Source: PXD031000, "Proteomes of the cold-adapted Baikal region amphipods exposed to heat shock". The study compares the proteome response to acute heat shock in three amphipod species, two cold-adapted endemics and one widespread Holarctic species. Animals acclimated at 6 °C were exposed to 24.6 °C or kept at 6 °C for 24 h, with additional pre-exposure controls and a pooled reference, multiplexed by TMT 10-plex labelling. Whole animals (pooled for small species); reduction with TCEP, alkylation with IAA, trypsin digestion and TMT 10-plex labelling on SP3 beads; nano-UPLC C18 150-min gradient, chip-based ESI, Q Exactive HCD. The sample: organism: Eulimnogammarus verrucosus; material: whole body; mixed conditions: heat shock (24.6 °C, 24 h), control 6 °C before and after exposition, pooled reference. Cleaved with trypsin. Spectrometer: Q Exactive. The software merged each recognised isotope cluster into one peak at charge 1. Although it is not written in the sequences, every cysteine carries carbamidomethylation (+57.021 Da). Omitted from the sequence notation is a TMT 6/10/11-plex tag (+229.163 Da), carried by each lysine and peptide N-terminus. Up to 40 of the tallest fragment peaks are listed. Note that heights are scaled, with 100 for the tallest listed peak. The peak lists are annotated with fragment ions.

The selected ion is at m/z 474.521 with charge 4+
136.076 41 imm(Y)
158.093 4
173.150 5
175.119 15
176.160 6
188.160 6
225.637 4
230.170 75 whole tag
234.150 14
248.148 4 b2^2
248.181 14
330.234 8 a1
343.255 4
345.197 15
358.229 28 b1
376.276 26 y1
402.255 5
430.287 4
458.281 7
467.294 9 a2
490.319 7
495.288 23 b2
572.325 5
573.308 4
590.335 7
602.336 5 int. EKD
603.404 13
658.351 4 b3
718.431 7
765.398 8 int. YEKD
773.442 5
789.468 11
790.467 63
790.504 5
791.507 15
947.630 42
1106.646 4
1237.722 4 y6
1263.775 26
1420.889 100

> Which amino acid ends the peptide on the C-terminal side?
That is lysine (K).

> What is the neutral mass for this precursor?
By the relation M = (m/z − 1.00728) × 4, M is 1894.055 Da.

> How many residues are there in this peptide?
Peptide length = 9 residues.

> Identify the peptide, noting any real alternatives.
QHYYEKDPK (prob. 95%)

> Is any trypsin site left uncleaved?
Yes, 1: after K6.